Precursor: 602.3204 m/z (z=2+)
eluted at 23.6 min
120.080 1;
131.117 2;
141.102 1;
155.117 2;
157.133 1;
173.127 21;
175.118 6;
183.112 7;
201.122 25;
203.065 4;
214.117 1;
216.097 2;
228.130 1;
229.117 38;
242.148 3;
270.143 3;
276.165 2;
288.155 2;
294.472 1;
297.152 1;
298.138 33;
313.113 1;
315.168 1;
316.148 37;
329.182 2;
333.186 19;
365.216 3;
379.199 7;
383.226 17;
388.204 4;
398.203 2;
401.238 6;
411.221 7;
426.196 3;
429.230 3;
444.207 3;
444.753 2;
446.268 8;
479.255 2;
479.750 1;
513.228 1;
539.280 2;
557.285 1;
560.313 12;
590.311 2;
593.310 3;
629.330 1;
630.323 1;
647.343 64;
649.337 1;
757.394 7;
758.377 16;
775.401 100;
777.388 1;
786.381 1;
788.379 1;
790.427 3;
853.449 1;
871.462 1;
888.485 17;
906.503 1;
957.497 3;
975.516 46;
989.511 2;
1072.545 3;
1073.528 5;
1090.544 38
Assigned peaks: y1 175.118, y2 276.165, y3 333.186, y4 446.268, y5 560.313, y6 647.343, y7 775.401, y7 2+ 388.204, y8 888.485, y9 975.516, y10 1090.544, b2 229.117, b3 316.148, b4 429.230, b5 557.285, y6-H2O 629.330, y6-NH3 630.323, y6-H2O 2+ 315.168, y7-H2O 757.394, y7-H2O 2+ 379.199, y9-H2O 957.497, y9-H2O 2+ 479.255, y9-NH3 2+ 479.750, y10-NH3 1073.528, b3-H2O 298.138, b4-H2O 411.221, b5-H2O 539.280, a2 201.122, a3 288.155, a4 401.238, prec-H2O 2+ 593.310, DS internal 203.065, QS internal 216.097, IQ internal 242.148, SIQ internal 329.182, DSIQ internal 444.207
Candidate: IDSIQSNIGTR, 99%
Elemental formula: C49H86N16O19; Calculated mass: 1202.6255 Da; Protein match: COP9 signalosome complex subunit 2 (csn-2, O01422); Location: 482-492; Protein's organism: Caenorhabditis elegans; Measured neutral mass: 1202.626 Da; Residues the ladder does not order: none

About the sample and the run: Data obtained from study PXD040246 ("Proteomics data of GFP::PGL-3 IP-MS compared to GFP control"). Taxon: Caenorhabditis elegans. The sample: material: embryos; treatment: heat stress (26 °C); extract: GFP-Trap immunoprecipitation. The proteins had been digested by trypsin. Peptides were fragmented with HCD and the spectra were recorded on Orbitrap Exploris 480.